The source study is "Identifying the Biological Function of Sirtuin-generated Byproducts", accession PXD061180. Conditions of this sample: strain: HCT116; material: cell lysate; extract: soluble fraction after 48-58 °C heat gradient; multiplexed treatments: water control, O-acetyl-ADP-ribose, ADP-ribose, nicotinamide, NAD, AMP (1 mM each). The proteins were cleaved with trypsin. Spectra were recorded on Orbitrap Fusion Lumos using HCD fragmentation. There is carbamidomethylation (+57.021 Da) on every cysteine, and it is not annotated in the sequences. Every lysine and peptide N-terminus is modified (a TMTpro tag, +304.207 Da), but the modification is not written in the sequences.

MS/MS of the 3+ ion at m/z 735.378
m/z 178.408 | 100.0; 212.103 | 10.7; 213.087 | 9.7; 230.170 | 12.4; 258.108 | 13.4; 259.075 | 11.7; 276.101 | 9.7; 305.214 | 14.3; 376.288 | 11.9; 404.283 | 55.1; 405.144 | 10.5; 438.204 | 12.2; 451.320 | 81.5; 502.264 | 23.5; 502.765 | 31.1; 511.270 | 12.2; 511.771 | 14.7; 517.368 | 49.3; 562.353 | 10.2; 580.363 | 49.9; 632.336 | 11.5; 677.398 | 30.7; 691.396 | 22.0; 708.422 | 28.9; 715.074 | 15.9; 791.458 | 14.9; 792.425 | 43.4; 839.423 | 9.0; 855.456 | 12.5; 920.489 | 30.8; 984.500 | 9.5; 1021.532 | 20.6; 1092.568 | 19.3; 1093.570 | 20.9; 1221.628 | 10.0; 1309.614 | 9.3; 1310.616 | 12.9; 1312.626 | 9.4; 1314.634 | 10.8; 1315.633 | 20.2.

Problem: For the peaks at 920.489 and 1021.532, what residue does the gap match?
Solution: Gap: 101.043 | Match: threonine (T) | Residue mass: 101.048

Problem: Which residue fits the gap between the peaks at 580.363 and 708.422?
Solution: The spacing comes out at 128.059. That corresponds to glutamine (Q), residue mass 128.059.

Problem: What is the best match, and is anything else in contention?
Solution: VLCDQTAQEM(ox)QEK (0.99)

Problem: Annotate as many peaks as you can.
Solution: 451.320: y1+ | 580.363: y2+ | 708.422: y3+ | 855.456: y4+ | 984.500: y5+ | 404.283: b1+ | 517.368: b2+ | 677.398: b3+ | 792.425: b4+ | 920.489: b5+ | 1021.532: b6+ | 1092.568: b7+ | 562.353: y2-H2O+ | 691.396: y3-NH3+ | 791.458: y4-CH4SO+ | 376.288: a1+ | 258.108: int(QE) | 276.101: int(M(ox)Q) | 405.144: int(QEM(ox)) | 305.214: tag ion | 1093.570: b7+ 13C

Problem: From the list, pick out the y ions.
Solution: y1, y2, y3, y4 and y5.